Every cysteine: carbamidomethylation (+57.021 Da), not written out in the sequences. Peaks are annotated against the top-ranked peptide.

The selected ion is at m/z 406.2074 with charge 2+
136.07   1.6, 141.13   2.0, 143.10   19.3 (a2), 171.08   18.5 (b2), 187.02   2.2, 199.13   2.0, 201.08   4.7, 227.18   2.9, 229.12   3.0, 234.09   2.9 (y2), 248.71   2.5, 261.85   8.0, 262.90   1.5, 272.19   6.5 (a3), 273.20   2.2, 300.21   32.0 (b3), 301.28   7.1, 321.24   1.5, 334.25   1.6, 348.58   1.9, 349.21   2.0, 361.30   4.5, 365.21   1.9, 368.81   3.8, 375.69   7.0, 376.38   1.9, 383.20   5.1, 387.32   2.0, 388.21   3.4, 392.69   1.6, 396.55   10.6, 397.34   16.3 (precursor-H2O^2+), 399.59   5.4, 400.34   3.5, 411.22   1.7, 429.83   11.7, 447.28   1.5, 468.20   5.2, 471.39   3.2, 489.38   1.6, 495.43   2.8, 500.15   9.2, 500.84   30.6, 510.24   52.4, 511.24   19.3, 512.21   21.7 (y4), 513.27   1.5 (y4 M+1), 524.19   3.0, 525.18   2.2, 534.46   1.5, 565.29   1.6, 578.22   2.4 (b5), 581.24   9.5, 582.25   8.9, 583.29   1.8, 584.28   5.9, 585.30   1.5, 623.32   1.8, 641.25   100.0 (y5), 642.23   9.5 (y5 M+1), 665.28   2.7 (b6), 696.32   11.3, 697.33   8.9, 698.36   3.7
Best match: GIEFMSK
Conf.: fairly confident
Other contenders: none
Elemental formula: C36H58N8O11S | Calculated mass: 810.3946 Da | Precursor error: +7.0 ppm | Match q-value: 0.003 | Measured neutral mass: 810.400 Da | Order not shown by the fragments: G1-I2, F4-M5

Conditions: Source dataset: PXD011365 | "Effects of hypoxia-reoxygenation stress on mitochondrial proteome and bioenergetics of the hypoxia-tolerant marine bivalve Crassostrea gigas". Material from Magallana gigas was analysed. Sample conditions: material: gill mitochondria; extract: phosphoprotein-enriched mitochondrial proteins. Digestion protease: trypsin. Fragment masses are of low resolution, good to about 0.5 m/z.